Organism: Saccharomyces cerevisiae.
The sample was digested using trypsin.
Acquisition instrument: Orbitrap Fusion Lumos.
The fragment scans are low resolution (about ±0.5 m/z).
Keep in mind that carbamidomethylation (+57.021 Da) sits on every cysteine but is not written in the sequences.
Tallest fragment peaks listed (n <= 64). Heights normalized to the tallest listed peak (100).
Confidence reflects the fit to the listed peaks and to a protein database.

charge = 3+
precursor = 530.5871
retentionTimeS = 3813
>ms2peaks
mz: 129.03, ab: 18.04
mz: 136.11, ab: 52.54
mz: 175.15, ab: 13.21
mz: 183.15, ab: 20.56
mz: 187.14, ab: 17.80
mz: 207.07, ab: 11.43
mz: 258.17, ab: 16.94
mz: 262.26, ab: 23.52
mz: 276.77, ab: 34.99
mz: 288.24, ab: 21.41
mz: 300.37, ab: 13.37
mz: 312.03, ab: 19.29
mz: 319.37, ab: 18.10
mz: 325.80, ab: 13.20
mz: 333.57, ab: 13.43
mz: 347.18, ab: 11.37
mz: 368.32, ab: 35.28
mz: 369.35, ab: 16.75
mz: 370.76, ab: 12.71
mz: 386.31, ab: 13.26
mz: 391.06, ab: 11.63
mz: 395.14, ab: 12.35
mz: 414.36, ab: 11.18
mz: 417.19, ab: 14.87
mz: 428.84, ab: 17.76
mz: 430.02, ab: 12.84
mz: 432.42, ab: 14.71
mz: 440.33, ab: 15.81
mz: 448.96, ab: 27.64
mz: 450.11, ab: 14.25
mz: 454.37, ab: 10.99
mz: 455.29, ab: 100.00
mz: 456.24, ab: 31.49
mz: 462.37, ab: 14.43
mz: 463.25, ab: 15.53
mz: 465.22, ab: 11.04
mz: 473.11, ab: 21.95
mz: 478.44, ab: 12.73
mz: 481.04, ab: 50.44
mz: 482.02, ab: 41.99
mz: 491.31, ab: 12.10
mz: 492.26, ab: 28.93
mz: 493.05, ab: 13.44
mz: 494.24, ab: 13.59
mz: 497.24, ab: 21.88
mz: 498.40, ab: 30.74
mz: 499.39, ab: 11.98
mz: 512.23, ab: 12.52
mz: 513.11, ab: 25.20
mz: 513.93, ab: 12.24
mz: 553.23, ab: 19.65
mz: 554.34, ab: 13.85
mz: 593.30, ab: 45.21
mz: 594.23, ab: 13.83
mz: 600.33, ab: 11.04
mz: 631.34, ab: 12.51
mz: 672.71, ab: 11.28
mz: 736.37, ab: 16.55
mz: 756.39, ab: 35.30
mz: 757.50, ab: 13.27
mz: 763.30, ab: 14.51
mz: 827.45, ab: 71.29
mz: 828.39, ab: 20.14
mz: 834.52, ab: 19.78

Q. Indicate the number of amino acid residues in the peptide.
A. It contains 13 residues.

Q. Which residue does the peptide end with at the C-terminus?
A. That is arginine (R).

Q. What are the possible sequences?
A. TRS[+79.9663]QPIAYTTESR - probable, 90%; T[+79.9663]RSQPIAYTTESR - unlikely, 10%

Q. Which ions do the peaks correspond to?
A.
136.11: imm(Y)
175.15: y1
258.17: b2
262.26: y2
276.77: b5-H3PO4^2
325.80: b5^2
414.36: y7^2
455.29: b4-H3PO4
456.24: b4-H3PO4 iso1
492.26: y4
498.40: parent-H3PO4^3
553.23: b4
593.30: y5
594.23: y5 iso1
600.33: b10^2
756.39: y6
757.50: y6 iso1
763.30: b6
827.45: y7
828.39: y7 iso1

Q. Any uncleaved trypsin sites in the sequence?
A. Yes, 1: after R2.

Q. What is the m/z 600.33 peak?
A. The signal at m/z 600.33 corresponds to b10^2, namely the first 10 residues (TRSQPIAYTT), charge 2+.